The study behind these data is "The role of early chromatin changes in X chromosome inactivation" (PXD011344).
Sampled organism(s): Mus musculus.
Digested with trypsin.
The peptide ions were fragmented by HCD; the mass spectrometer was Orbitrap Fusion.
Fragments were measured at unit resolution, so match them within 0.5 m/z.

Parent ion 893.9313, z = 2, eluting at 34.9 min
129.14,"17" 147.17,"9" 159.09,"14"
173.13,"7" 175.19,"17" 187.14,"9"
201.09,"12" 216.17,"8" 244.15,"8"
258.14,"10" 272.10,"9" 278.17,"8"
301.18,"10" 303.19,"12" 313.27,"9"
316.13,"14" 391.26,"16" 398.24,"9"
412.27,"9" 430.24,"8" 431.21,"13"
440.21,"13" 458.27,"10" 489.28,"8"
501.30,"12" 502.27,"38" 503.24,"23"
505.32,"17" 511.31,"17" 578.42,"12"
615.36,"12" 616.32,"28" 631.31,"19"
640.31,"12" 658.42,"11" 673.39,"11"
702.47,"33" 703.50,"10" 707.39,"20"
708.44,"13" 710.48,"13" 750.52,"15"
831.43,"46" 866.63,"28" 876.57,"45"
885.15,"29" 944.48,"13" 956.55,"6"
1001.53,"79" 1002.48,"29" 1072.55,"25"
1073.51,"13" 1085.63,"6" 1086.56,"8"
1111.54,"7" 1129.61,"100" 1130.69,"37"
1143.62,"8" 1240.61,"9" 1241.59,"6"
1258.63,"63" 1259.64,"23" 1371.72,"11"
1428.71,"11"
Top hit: AEGTGLEGAGLEAEAQQR (confidence 0.99)
Monoisotopic mass: 1785.8493 Da | Species: Mus musculus | Measured neutral mass: 1785.848 Da
Annotation:
y1	175.19
y2	303.19
y3	431.21
y4	502.27
y5	631.31
y6	702.47
y7	831.43
y8	944.48
y9	1001.53
y10	1072.55
y11	1129.61
y12	1258.63
y13	1371.72
y14	1428.71
b2	201.09
b3	258.14
b7	658.42
b11	956.55
b12	1085.63
y11-H2O	1111.54
y12-H2O	1240.61
b5-H2O	398.24
b6-H2O	511.31
b7-H2O	640.31
a2	173.13
a6 or y9(2+)	501.30
precursor-H2O(2+)	885.15
y6 isotope	703.50
y9 isotope	1002.48
y10 isotope	1073.51
y11 isotope	1130.69
y12 isotope	1259.64